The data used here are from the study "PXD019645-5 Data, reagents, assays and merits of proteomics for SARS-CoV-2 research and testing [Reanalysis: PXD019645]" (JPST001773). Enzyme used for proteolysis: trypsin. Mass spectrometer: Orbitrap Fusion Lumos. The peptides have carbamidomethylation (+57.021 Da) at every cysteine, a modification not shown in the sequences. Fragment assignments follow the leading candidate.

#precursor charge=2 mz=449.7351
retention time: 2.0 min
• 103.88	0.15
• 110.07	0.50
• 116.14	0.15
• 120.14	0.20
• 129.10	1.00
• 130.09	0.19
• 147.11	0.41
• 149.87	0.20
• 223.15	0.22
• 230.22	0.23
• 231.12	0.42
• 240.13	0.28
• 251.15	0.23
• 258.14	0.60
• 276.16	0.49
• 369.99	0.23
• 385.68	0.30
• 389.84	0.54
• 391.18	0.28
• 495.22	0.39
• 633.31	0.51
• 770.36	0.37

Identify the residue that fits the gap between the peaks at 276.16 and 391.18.
Delta = 115.02; match: aspartate (D) (residue mass 115.03).

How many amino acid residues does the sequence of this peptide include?
Its length is 7 residues.

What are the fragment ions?
ion	m/z
y1	147.11
y2	276.16
y3	391.18
y5	633.31
y6	770.36
y6++	385.68
y1-H2O	129.10
y1-NH3	130.09
y2-H2O	258.14
internal-HI-CO	223.15
internal-HI	251.15
internal-HIED	495.22
immonium H	110.07

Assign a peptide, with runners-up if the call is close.
- KHIEDEK [very high, 98%]

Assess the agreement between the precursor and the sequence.
Theoretical m/z = 449.7351, thus error = +0.1 ppm.

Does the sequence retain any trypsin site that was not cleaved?
Yes: after K1 (1 in all).